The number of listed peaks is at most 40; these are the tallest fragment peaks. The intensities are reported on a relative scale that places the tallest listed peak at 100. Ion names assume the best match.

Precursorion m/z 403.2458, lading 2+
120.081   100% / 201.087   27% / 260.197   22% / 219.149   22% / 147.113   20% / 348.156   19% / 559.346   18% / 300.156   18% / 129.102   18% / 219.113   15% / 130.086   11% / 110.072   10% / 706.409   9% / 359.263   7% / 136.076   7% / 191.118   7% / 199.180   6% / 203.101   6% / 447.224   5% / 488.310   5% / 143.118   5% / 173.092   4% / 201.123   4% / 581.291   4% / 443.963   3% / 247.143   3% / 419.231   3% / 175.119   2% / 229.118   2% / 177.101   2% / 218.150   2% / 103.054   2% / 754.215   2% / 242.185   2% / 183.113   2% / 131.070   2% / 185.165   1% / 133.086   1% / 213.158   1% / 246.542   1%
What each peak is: 147.113: y1 +K | 260.197: y2 +L | 359.263: y3 +V | 488.310: y4 +E | 559.346: y5 +A | 706.409: y6 +F | 247.143: b2 +VF | 447.224: b4 +AE | 129.102: y1-H2O | 130.086: y1-NH3 | 242.185: y2-H2O | 219.149: a2 | 419.231: a4 | 173.092: int(AE-CO) | 185.165: int(VL-CO) | 191.118: int(FA-CO) | 201.087: int(AE) | 201.123: int(EV-CO) | 213.158: int(VL) | 219.113: int(FA) | 229.118: int(EV) | 300.156: int(AEV) | 348.156: int(FAE) | 120.081: Imm-F
Call: VFAEVLK
Chance of being right: 0.99
Mass error: +3.1 ppm | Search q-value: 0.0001

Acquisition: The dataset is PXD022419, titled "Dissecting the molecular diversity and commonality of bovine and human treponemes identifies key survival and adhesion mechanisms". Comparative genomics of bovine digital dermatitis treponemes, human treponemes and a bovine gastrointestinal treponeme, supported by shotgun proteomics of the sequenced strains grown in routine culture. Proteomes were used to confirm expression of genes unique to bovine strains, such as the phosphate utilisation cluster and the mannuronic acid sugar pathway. Conditions of this sample: material: cell pellet. Cleaved with trypsin. Acquisition instrument: Q Exactive.